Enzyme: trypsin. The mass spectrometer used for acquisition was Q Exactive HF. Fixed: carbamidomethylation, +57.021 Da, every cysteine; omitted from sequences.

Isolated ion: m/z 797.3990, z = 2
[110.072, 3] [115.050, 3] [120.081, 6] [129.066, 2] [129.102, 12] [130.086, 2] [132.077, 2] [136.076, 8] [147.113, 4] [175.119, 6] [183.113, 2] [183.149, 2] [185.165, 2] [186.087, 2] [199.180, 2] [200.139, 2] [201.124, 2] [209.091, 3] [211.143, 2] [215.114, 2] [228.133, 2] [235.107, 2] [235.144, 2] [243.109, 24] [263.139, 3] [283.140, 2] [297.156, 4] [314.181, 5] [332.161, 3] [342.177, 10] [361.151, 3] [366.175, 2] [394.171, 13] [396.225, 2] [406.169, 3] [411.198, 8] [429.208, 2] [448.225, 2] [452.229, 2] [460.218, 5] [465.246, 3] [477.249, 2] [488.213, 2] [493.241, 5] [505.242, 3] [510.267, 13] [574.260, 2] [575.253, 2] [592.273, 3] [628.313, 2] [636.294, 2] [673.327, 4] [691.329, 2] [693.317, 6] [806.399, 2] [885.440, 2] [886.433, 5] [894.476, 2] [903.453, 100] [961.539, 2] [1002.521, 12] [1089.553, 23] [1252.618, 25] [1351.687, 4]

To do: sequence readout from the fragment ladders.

With m/z 797.3990 and charge 2+, the precursor has a neutral mass of 1592.783 Da.

In the y series, reading runs from the C-terminus and begins at water plus a proton (19.018):
y1 175.119: +156.101 = R
y(n) 636.294: +461.175 = a gap, not read here
y(n) 693.317: +57.023 = G
y(n) 806.399: +113.082 = L/I
y(n) 903.453: +97.054 = P
y(n) 1002.521: +99.068 = V
y(n) 1089.553: +87.032 = S
y(n) 1252.618: +163.065 = Y
y(n) 1351.687: +99.069 = V
From the last y ion to the intact peptide (MH+): 242.10 = a gap consistent with N + Q

b series, reading in from the N-terminus, initial value a proton (1.007):
b(n) 115.050: +114.043 = tentatively N, or G + G
b(n) 243.109: +128.059 = Q
b(n) 342.177: +99.068 = V
b(n) 505.242: +163.065 = Y
b(n) 592.273: +87.031 = S

Sequence with mass gaps: {114.043}QVYSVPLG{461.175}R. Leu and Ile weigh the same, so both are written L.

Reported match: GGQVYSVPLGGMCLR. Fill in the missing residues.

GG weighs 114.043, for the gap of 114.043.
GMC[+57.0215]L weighs 461.177, for the gap of 461.175.
The whole peptide comes to 1592.780 Da, against 1592.783 measured.

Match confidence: 99%
Fragment ions: 115.050 b2; 136.076 imm(Y); 175.119 y1; 183.149 internal PL-CO; 186.087 internal GQ; 200.139 internal QV-CO; 211.143 internal PL; 215.114 a3; 228.133 internal QV; 235.144 internal VY-CO; 243.109 b3; 263.139 internal VY; 314.181 a4; 342.177 b4; 452.229 y8++; 477.249 a5; 488.213 b5-NH3; 505.242 b5; 574.260 b6-H2O; 592.273 b6; 636.294 y5; 673.327 b7-H2O; 693.317 y6; 806.399 y7; 886.433 y8-NH3; 903.453 y8; 1002.521 y9; 1089.553 y10; 1252.618 y11; 1351.687 y12